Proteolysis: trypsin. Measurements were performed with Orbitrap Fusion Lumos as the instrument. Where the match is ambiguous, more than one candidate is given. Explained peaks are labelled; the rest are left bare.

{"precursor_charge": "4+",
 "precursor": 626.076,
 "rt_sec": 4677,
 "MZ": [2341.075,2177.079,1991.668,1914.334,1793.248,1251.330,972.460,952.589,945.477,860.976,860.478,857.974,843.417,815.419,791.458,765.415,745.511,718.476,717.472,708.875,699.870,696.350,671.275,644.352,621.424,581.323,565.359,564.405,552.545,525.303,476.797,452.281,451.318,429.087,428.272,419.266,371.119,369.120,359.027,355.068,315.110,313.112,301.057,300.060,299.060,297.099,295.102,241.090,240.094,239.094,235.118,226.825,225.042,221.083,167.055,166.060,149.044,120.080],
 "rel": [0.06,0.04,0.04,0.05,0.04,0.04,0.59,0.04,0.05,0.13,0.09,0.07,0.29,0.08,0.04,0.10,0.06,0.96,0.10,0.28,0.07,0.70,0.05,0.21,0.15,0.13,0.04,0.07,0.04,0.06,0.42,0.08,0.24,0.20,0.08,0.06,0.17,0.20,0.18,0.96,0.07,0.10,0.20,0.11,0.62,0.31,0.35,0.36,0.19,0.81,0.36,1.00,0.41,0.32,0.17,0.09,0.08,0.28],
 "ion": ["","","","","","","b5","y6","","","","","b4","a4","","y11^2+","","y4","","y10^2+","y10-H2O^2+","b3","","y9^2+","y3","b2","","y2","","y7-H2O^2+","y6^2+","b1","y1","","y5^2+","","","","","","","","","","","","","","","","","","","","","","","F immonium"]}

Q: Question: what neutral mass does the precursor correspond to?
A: 2500.275 Da [(m/z − 1.00728) × 4].

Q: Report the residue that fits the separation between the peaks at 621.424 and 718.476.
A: Peak-to-peak difference 97.052; matches proline (P), residue mass 97.053.

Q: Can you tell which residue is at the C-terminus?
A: Lysine (K).

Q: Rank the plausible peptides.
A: [+304.2071]-FEDFEIEGYDPHPGIK[+304.2071] (confident, 99%)